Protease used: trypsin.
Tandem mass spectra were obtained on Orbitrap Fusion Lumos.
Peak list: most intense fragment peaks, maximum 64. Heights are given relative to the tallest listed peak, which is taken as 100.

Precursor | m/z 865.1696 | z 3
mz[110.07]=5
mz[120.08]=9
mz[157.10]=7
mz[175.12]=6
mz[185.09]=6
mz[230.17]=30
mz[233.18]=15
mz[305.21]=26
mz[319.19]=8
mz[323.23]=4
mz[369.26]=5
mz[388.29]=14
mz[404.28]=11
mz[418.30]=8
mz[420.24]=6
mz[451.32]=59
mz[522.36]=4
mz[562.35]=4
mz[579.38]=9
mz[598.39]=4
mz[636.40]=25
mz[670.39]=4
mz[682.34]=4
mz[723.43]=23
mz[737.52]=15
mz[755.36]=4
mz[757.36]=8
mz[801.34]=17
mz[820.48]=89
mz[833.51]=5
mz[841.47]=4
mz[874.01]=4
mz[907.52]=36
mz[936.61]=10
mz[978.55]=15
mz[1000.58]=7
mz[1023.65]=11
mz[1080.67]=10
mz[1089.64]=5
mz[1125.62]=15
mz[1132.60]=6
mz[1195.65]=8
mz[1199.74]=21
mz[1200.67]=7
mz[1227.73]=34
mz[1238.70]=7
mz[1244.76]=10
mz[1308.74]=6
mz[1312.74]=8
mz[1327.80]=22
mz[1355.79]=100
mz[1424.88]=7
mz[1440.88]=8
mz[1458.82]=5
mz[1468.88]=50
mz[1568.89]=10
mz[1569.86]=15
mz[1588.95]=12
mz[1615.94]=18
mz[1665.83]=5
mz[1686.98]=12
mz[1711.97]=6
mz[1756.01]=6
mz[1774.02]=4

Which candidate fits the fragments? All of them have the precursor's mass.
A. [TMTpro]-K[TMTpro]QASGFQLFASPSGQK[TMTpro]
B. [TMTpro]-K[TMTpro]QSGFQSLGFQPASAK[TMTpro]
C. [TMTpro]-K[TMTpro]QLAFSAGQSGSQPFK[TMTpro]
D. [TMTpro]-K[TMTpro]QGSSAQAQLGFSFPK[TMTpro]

Option A. Matches among the b and y ions: 20 for A, 4 for B, 4 for C and 3 for D.

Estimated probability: 99%
What each peak is:
120.08: imm(F)
157.10: int(SP-CO)
185.09: int(SP)
305.21: cleaved tag
369.26: b1 2+
451.32: y1
562.35: y2-NH3
579.38: y2
636.40: y3
723.43: y4
737.52: b1
820.48: y5
907.52: y6
936.61: b3
978.55: y7
1023.65: b4
1080.67: b5
1125.62: y8
1199.74: a6
1227.73: b6
1238.70: y9
1327.80: a7
1355.79: b7
1440.88: a8
1468.88: b8
1615.94: b9
1686.98: b10
1756.01: b11-H2O
1774.02: b11